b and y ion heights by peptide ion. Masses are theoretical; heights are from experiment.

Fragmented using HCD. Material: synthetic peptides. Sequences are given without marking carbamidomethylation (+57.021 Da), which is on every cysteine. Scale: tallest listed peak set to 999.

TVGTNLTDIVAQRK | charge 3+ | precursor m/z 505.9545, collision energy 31
147.113 156 y1
201.123 192 b2
258.145 27 b3
502.310 81 y4
522.314 27 y9^2
579.336 108 y10^2
601.378 70 y5
629.859 68 y11^2
658.370 999 y12^2
707.904 62 y13^2
714.462 53 y6
829.489 90 y7
930.537 67 y8

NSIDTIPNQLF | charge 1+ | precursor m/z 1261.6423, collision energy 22
166.086 1 y1
315.166 3 b3
407.229 11 y3
430.193 7 b4
521.272 2 y4
531.241 27 b5
618.325 999 y5
644.325 56 b6
731.409 31 y6
741.378 5 b7
832.456 12 y7
855.421 6 b8
947.483 14 y8
983.479 33 b9
1060.567 10 y9
1096.563 53 b10
1147.599 4 y10

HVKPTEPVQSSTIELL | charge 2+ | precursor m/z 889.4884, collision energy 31
132.102 205 y1
237.135 999 b2
245.186 367 y2
365.230 206 b3
374.229 48 y3
444.751 89 b8^2
508.780 334 b9^2
552.296 312 b10^2
563.330 48 b5
595.812 190 b11^2
646.336 519 b12^2
692.373 741 b6
702.878 294 b13^2
767.399 920 b14^2
789.425 41 b7
823.941 199 b15^2
888.494 388 b8
1016.552 351 b9
1103.584 147 b10
1190.616 144 b11
1291.664 218 b12
1404.748 153 b13
1533.791 182 b14
1541.842 35 y14

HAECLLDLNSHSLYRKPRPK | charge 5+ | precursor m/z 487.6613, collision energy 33
147.113 204 y1
209.103 273 b2
244.166 55 y2
249.592 49 b4^2
338.146 231 b3
427.923 47 y10^3
456.933 58 y11^3
494.948 183 y12^3
497.319 49 y4
498.177 999 b4
532.642 337 y13^3
570.985 923 y14^3
572.851 263 y9^2
608.680 416 y15^3
611.261 552 b5
641.381 309 y10^2
684.897 531 y11^2
741.918 917 y12^2
798.460 248 y13^2
855.974 302 y14^2

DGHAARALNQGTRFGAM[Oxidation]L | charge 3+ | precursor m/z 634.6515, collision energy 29
132.102 232 y1
173.056 27 b2
279.137 106 y2
304.649 65 b6^2
310.115 481 b3
340.167 96 b7^2
381.152 152 b4
396.709 157 b8^2
452.189 30 b5
453.731 190 b9^2
517.760 201 b10^2
546.271 96 b11^2
674.845 75 b13^2
679.327 50 b7
725.883 49 y13^2
761.401 333 y14^2
776.890 101 b15^2
792.411 61 b8
796.920 999 y15^2
811.413 52 y7
812.409 455 b16^2
868.435 190 y8
885.926 281 b17^2

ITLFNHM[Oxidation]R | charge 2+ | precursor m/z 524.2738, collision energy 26
175.119 70 y1
215.139 487 b2
287.132 22 y4^2
322.154 118 y2
328.223 37 b3
360.666 194 y5^2
417.208 938 y6^2
459.213 171 y3
467.732 999 y7^2
573.256 370 y4
720.325 527 y5
726.393 48 b6
833.409 557 y6
873.429 32 b7
934.456 208 y7

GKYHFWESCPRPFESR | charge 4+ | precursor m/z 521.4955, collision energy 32
175.119 174 y1
186.124 110 b2
262.151 247 y2
317.161 60 b5^2
410.200 114 b6^2
444.738 355 y7^2
474.722 97 b7^2
484.223 101 y11^3
486.246 370 b4
518.238 46 b8^2
524.753 88 y8^2
533.245 45 y12^3
568.269 774 y9^2
578.932 234 y13^3
632.791 770 y10^2
633.286 999 y14^3
635.315 156 y5
725.830 616 y11^2
799.364 368 y12^2

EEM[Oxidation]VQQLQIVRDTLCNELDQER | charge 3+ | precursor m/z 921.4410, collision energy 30
175.119 192 y1
259.092 119 b2
395.190 92 y6^2
406.128 372 b3
432.220 490 y3
505.196 74 b4
532.227 65 y8^2
547.247 128 y4
633.255 54 b5
660.331 158 y5
761.313 66 b6
774.857 464 y12^2
789.374 117 y6
824.391 442 y13^2
880.933 483 y14^2
903.417 252 y7
944.963 704 y15^2
1001.505 895 y16^2
1063.447 279 y8
1065.534 917 y17^2
1129.563 999 y18^2
1176.531 103 y9
1179.098 545 y19^2
1252.615 67 y20^2
1277.579 91 y10
1392.606 61 y11

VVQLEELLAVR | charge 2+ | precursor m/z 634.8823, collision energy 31
175.119 188 y1
199.144 348 b2
274.187 153 y2
327.203 656 b3
345.224 385 y3
440.287 91 b4
458.309 314 y4
535.814 167 y9^2
571.393 251 y5
700.435 449 y6
811.456 71 b7
829.478 989 y7
942.562 999 y8
1070.620 645 y9

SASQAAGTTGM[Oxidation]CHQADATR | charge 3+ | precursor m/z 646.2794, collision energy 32
159.076 320 b2
246.108 137 b3
347.204 185 y3
533.268 95 y5
581.740 180 y10^2
632.264 209 y11^2
661.326 148 y6
682.788 197 y12^2
711.298 883 y13^2
738.304 100 b15^2
746.817 999 y14^2
782.336 987 y15^2
889.881 105 y17^2
958.416 122 y8

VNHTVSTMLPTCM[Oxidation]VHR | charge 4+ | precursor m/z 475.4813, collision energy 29
175.119 123 y1
306.142 111 y7^3
312.178 88 y2
351.178 14 b3
359.660 15 y5^2
410.184 97 y6^2
411.246 24 y3
450.211 19 y11^3
452.225 70 b4
458.710 999 y7^2
515.252 131 y8^2
551.294 93 b5
558.282 25 y4
638.326 19 b6
718.312 108 y5
739.373 87 b7
819.360 137 y6
870.414 82 b8
916.413 130 y7

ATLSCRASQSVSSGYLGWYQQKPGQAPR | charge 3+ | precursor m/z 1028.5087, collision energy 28
175.119 97 y1
272.172 117 y2
343.209 93 y3
377.222 45 y7^2
505.281 42 y9^2
528.289 42 y5
531.753 34 b10^2
586.812 91 y10^2
625.342 999 y6
679.852 99 y11^2
696.830 52 b14^2
708.363 172 y12^2
753.437 203 y7
760.377 53 b7
764.905 76 y13^2
834.904 32 b16^2
846.436 47 y14^2
863.415 45 b17^2
881.495 146 y8
918.463 42 y16^2
956.455 44 b18^2
975.468 90 b9
1009.554 217 y9
1062.500 78 b10
1161.568 182 b11
1162.575 55 y21^2
1172.617 286 y10
1248.600 51 b12
1335.632 43 b13
1358.696 61 y11
1392.654 125 b14
1399.675 46 y25^2
1415.718 244 y12
1555.717 95 b15
1668.801 115 b16
1725.823 136 b17
1748.887 34 y15

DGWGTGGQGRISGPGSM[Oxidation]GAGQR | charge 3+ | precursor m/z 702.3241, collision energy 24
359.135 143 b3
360.199 18 y3
416.156 92 b4
438.703 116 y9^2
467.214 63 y10^2
486.718 25 b10^2
488.258 18 y5
510.730 29 y11^2
517.204 63 b5
586.776 16 b12^2
615.286 18 b13^2
635.293 17 y6
645.323 137 y13^2
673.833 110 y14^2
737.863 41 y15^2
766.373 131 y16^2
779.346 23 y8
794.884 506 y17^2
845.408 288 y18^2
873.919 999 y19^2
876.399 34 y9
933.421 59 y10
966.958 31 y20^2
1020.453 37 y11
1172.544 22 b12
1229.566 25 b13